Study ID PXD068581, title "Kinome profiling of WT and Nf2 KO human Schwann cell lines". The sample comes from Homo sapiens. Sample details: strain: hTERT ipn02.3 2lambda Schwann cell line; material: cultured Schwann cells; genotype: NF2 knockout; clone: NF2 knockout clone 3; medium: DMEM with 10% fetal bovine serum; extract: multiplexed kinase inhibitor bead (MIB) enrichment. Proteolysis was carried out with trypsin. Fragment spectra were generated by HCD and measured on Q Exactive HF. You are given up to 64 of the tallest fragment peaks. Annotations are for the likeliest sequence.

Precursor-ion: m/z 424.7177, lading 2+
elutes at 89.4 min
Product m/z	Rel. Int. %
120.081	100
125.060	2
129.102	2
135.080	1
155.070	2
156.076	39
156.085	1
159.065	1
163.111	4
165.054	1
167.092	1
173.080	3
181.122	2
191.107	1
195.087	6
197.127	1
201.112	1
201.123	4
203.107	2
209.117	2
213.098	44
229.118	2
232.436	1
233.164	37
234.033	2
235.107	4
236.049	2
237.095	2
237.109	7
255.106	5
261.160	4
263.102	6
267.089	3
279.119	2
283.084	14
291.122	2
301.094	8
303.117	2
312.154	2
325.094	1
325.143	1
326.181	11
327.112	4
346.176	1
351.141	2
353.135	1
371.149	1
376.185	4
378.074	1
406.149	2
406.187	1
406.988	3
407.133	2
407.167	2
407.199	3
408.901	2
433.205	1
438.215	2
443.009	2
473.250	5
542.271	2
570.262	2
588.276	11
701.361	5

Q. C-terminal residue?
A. H (histidine).

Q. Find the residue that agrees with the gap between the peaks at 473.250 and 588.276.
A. A gap of 115.026 fits aspartate (D), residue mass 115.027.

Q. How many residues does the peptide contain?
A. Number of residues: 7.

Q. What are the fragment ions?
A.
- y1, 156.076
- y2, 213.098
- y3, 326.181
- y4, 473.250
- y5, 588.276
- y6, 701.361
- b2, 261.160
- b3, 376.185
- y2-H2O, 195.087
- y5-H2O, 570.262
- a2, 233.164
- int. LD-CO, 201.123
- int. LD, 229.118
- int. DF-CO, 235.107
- int. DF, 263.102
- int. DFIG, 433.205
- Imm-F, 120.081

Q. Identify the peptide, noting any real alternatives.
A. FLDFIGH
How sure: very high